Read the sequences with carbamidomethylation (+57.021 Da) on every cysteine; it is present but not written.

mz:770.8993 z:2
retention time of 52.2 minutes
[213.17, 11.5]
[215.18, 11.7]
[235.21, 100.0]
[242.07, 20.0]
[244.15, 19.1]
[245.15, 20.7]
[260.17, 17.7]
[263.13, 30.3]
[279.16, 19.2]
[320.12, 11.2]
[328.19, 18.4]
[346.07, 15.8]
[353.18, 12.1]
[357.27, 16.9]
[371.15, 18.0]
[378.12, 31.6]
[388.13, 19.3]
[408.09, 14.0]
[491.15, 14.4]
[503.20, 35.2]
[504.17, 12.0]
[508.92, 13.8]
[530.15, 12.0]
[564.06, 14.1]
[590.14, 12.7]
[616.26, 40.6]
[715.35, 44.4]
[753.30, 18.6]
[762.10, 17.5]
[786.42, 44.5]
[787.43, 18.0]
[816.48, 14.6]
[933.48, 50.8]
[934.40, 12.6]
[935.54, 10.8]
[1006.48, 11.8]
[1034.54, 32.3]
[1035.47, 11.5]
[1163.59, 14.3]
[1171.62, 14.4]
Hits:
1. VYDETFAVLDQLK (very strong)
Modified residues: none; Chemical formula: C71H109N15O23; Intensity explained: 70%; Protein: Phosphoserine phosphatase (serB, P94512); Protein positions: 132-144; Specificity: one end was not made by the enzyme; Order not fixed by the main ion series: V1-Y2, L12-K13
Annotated peaks: {"a2": 235.21, "y2-18": 242.07, "b2-18": 245.15, "y2": 260.17, "b2": 263.13, "y3-17": 371.15, "b3": 378.12, "y3": 388.13, "y4": 503.20, "y4 iso1": 504.17, "y9-18(2+)": 508.92, "b5-18": 590.14, "y5": 616.26, "y6": 715.35, "parent-18(2+)": 762.10, "y7": 786.42, "y7 iso1": 787.43, "y8": 933.48, "y8 iso1": 934.40, "y9": 1034.54, "y9 iso1": 1035.47, "y10": 1163.59}

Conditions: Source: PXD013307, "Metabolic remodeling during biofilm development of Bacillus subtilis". The sample analysed here came from Bacillus subtilis subsp. subtilis NCIB 3610 = ATCC 6051 = DSM 10. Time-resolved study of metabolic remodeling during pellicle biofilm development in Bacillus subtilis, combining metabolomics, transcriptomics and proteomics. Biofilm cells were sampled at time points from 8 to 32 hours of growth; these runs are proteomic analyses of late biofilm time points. The sample: strain: NCIB 3610; material: pellicle biofilm cells; time: 32 h. The protease used was trypsin. Which fragmentation method? HCD. The fragment scans are low resolution (about ±0.5 m/z).